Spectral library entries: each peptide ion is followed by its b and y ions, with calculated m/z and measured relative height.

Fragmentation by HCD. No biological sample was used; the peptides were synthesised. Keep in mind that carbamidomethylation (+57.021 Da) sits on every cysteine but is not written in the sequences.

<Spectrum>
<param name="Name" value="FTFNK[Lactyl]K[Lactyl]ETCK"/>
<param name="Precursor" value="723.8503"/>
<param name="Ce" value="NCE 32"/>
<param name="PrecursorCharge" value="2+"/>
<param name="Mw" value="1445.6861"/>
<mzs>147.113 249.123 307.143 510.235 710.351 910.467 1051.509</mzs>
<intensities>41.1 100.0 5.8 11.4 15.8 2.5 1.6</intensities>
<ann>"y(1)" "b(2)" "y(2)" "b(4)" "b(5)" "b(6)" "y(7)"</ann>
</Spectrum>

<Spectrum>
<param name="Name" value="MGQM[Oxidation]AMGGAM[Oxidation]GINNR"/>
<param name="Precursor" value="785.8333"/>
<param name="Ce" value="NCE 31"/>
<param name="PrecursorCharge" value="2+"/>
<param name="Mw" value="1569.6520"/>
<mzs>175.119 189.069 289.162 317.128 403.205 453.217 464.163 516.289 518.737 535.200 573.310 723.262 791.383 848.404 905.426 1036.466 1055.378 1107.503 1254.539</mzs>
<intensities>61.9 5.3 53.2 71.6 66.6 18.7 24.0 6.6 8.1 20.3 46.5 3.9 7.2 27.9 80.8 100.0 3.5 20.3 8.4</intensities>
<ann>"y(1)" "b(2)" "y(2)" "b(3)" "y(3)" "y(9) 2+" "b(4)" "y(4)" "y(10) 2+" "b(5)" "y(5)" "b(7)" "y(7)" "y(8)" "y(9)" "y(10)" "b(11)" "y(11)" "y(12)"</ann>
</Spectrum>

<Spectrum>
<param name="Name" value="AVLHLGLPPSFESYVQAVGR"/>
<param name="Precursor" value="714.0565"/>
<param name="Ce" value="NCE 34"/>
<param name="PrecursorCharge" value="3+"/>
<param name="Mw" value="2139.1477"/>
<mzs>171.113 175.119 232.140 331.209 401.253 402.246 421.256 530.305 534.340 591.361 629.373 704.445 718.862 775.404 792.436 801.498 879.468 985.583 1008.511 1339.664</mzs>
<intensities>11.1 68.4 26.6 15.2 8.5 31.3 22.3 89.3 15.1 44.7 68.6 100.0 19.7 35.4 39.8 11.4 62.8 15.3 28.1 10.2</intensities>
<ann>"b(2)" "y(1)" "y(2)" "y(3)" "b(8) 2+" "y(4)" "b(4)" "y(5)" "b(5)" "b(6)" "y(6)" "b(7)" "y(13) 2+" "y(14) 2+" "y(7)" "b(8)" "y(8)" "b(10)" "y(9)" "y(12)"</ann>
</Spectrum>

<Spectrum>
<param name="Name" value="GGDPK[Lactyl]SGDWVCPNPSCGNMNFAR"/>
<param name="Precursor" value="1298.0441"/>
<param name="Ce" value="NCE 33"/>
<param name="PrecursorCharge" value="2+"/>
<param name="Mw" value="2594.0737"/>
<mzs>175.119 230.077 246.156 327.130 393.224 507.267 527.246 614.278 638.308 671.299 682.795 752.351 786.326 809.372 972.406 1071.474 1175.470 1241.023 1924.789</mzs>
<intensities>77.3 12.3 35.0 36.8 38.5 53.7 100.0 77.9 51.7 35.9 4.4 28.3 53.3 96.5 87.6 91.4 5.6 33.3 51.8</intensities>
<ann>"y(1)" "b(3)" "y(2)" "b(4)" "y(3)" "y(4)" "b(5)" "b(6)" "y(5)" "b(7)" "y(12) 2+" "y(6)" "b(8)" "y(7)" "b(9)" "b(10)" "b(21) 2+" "y(21) 2+" "y(16)"</ann>
</Spectrum>

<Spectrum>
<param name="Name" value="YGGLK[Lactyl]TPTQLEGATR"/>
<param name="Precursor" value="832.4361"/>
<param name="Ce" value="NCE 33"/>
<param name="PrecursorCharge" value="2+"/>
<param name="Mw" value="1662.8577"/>
<mzs>175.119 221.092 276.167 278.114 347.204 391.198 404.225 486.759 533.268 537.283 591.314 646.352 692.361 774.410 875.458 972.511 1073.559 1273.675 1443.780</mzs>
<intensities>10.8 4.9 1.6 22.8 0.8 2.9 11.4 2.5 4.5 1.0 3.8 4.9 2.7 4.4 5.5 100.0 51.1 21.5 1.7</intensities>
<ann>"y(1)" "b(2)" "y(2)" "b(3)" "y(3)" "b(4)" "y(4)" "y(9) 2+" "y(5)" "y(10) 2+" "b(5)" "y(6)" "b(6)" "y(7)" "y(8)" "y(9)" "y(10)" "y(11)" "y(13)"</ann>
</Spectrum>

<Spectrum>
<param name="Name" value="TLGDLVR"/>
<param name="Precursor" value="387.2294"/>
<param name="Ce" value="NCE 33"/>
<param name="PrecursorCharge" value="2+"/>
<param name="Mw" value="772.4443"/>
<mzs>175.119 215.139 272.160 274.187 387.271 502.298 559.320 599.340 672.404</mzs>
<intensities>60.9 19.8 0.8 3.5 46.5 7.8 100.0 0.6 10.7</intensities>
<ann>"y(1)" "b(2)" "b(3)" "y(2)" "y(3)" "y(4)" "y(5)" "b(6)" "y(6)"</ann>
</Spectrum>

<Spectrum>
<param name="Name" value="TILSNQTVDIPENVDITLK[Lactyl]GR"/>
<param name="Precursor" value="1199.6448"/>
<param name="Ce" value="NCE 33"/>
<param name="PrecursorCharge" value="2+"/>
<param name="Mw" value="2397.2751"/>
<mzs>175.119 215.139 232.140 328.223 415.255 432.257 529.298 545.341 646.388 657.357 759.472 874.499 972.500 973.568 1087.611 1182.636 1216.653 1313.706 1426.790 1541.817 1640.885 1741.933</mzs>
<intensities>9.9 11.9 6.8 3.7 2.5 5.3 2.2 3.4 9.2 2.9 17.2 7.4 4.0 2.0 6.1 9.1 2.2 100.0 13.6 19.8 8.2 5.6</intensities>
<ann>"y(1)" "b(2)" "y(2)" "b(3)" "b(4)" "y(3)" "b(5)" "y(4)" "y(5)" "b(6)" "y(6)" "y(7)" "b(9)" "y(8)" "y(9)" "b(11)" "y(10)" "y(11)" "y(12)" "y(13)" "y(14)" "y(15)"</ann>
</Spectrum>

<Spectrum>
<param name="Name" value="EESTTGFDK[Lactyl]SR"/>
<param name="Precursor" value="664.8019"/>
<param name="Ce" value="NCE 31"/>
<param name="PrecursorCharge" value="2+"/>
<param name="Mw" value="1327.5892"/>
<mzs>175.119 259.092 262.151 346.124 362.685 391.196 441.719 447.172 462.267 492.243 535.759 548.220 577.294 600.281 724.362 752.310 781.384 867.337 882.432 983.479 1070.511 1154.485 1199.554</mzs>
<intensities>16.1 28.2 13.7 4.7 1.8 3.5 5.8 1.2 22.7 1.0 0.2 1.4 41.0 1.1 28.8 0.5 100.0 0.2 62.0 21.4 36.9 0.1 0.3</intensities>
<ann>"y(1)" "b(2)" "y(2)" "b(3)" "y(5) 2+" "y(6) 2+" "y(7) 2+" "b(4)" "y(3)" "y(8) 2+" "y(9) 2+" "b(5)" "y(4)" "y(10) 2+" "y(5)" "b(7)" "y(6)" "b(8)" "y(7)" "y(8)" "y(9)" "b(10)" "y(10)"</ann>
</Spectrum>

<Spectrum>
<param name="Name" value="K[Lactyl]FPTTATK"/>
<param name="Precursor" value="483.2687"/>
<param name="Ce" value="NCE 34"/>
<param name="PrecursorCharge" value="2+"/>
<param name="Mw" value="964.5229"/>
<mzs>147.113 248.160 309.676 319.198 348.192 420.245 521.293 618.346 647.340 718.377 765.414</mzs>
<intensities>18.4 7.9 7.1 8.4 6.6 12.1 9.2 100.0 4.0 9.9 10.1</intensities>
<ann>"y(1)" "y(2)" "y(6) 2+" "y(3)" "b(2)" "y(4)" "y(5)" "y(6)" "b(5)" "b(6)" "y(7)"</ann>
</Spectrum>

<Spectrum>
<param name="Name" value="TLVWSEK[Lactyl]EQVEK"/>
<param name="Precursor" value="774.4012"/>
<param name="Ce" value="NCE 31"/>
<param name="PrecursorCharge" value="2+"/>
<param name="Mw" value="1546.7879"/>
<mzs>147.113 215.139 276.155 314.207 375.224 481.245 500.287 503.282 524.761 587.319 617.801 632.325 667.335 832.441 916.477 961.484 1048.516 1173.579 1234.595 1333.663</mzs>
<intensities>10.3 100.0 6.0 19.4 7.8 1.0 4.0 8.0 2.1 3.0 1.8 9.3 2.6 12.6 0.2 11.2 39.1 2.8 26.0 11.6</intensities>
<ann>"y(1)" "b(2)" "y(2)" "b(3)" "y(3)" "y(7) 2+" "b(4)" "y(4)" "y(8) 2+" "b(5)" "y(9) 2+" "y(5)" "y(10) 2+" "y(6)" "b(7)" "y(7)" "y(8)" "b(9)" "y(9)" "y(10)"</ann>
</Spectrum>